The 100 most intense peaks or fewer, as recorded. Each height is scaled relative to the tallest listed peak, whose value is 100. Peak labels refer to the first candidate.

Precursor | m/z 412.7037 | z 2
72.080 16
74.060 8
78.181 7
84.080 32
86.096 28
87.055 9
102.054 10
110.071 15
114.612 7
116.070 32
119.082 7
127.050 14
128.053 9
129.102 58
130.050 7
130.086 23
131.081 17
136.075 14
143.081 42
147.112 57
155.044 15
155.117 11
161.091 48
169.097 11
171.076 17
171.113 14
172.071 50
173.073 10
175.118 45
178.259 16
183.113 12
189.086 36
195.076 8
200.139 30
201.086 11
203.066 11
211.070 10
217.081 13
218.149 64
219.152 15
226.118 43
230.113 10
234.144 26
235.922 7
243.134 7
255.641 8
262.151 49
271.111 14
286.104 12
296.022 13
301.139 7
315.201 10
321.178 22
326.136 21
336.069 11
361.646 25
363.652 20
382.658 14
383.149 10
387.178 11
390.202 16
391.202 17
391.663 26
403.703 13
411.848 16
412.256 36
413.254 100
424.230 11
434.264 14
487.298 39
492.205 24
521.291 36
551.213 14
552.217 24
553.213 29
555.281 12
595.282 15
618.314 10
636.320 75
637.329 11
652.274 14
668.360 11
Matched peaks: y(1) at 147.112, y(2) at 234.144, y(3) at 321.178, y(5) at 521.291, y(6) at 636.320, b(2) at 189.086, y(1)-H2O at 129.102, y(1)-NH3 at 130.086, b(2)-H2O at 171.076, b(3)-H2O at 286.104, a(2) at 161.091, immonium T at 74.060, immonium K-NH3 at 84.080, immonium L/I at 86.096, y(6) isotope at 637.329
Top hit: STDSLSSK 0.99
Chemical formula: C32H57N9O16
Monoisotopic mass: 823.3923 Da
Error: +0.6 ppm
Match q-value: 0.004
Precursor neutral mass: 823.393 Da
Order not fixed by the main ion series: S1-T2, S4-L5

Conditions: Recorded for this sample: organism: Saccharomyces cerevisiae. Proteins were cut into peptides with trypsin. The method of fragmentation was HCD.